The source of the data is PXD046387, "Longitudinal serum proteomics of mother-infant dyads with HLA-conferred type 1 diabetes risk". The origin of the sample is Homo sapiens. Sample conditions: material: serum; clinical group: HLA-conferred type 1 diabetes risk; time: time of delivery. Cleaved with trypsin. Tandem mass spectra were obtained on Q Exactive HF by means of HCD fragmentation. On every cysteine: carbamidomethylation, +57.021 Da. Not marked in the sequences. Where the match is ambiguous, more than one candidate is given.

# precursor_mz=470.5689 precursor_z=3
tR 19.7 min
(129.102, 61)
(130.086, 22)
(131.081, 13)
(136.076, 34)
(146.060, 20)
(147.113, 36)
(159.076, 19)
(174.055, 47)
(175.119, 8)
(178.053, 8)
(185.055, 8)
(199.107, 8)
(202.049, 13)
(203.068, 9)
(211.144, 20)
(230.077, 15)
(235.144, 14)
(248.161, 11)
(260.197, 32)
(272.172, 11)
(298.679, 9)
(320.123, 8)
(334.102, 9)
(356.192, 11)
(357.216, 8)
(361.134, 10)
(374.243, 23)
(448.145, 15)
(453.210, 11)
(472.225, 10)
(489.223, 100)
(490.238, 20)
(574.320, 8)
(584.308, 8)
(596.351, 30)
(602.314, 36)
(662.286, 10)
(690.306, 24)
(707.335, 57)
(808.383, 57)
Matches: {"KSASDLTW(diox)DNLK": "90%"}
Formula: C60H96N16O23
Intensity explained: 57%
Bond coverage: 5 of 11
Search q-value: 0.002
Source protein: Serotransferrin (TF, P02787)
Location: 453-464
Species: Homo sapiens
Observed mass: 1408.685 Da
Order not shown by the fragments: K1-L6, W8-D9
Marked peaks:
(129.102, 61) "y1-H2O"
(130.086, 22) "y1-NH3"
(131.081, 13) "internal SA-CO"
(136.076, 34) "?"
(146.060, 20) "?"
(147.113, 36) "y1"
(159.076, 19) "internal SA"
(174.055, 47) "?"
(175.119, 8) "?"
(178.053, 8) "?"
(185.055, 8) "internal SD-H2O"
(199.107, 8) "b2-NH3"
(202.049, 13) "?"
(203.068, 9) "internal SD"
(211.144, 20) "?"
(230.077, 15) "internal DN"
(235.144, 14) "?"
(248.161, 11) "?"
(260.197, 32) "y2"
(272.172, 11) "?"
(298.679, 9) "?"
(320.123, 8) "internal TW(diox)"
(334.102, 9) "internal W(diox)D"
(356.192, 11) "b4-H2O"
(357.216, 8) "y3-NH3"
(361.134, 10) "internal SASD"
(374.243, 23) "y3"
(448.145, 15) "internal W(diox)DN"
(453.210, 11) "?"
(472.225, 10) "?"
(489.223, 100) "?"
(490.238, 20) "?"
(574.320, 8) "a6"
(584.308, 8) "b6-H2O"
(596.351, 30) "?"
(602.314, 36) "b6"
(662.286, 10) "?"
(690.306, 24) "y5-NH3"
(707.335, 57) "y5"
(808.383, 57) "y6"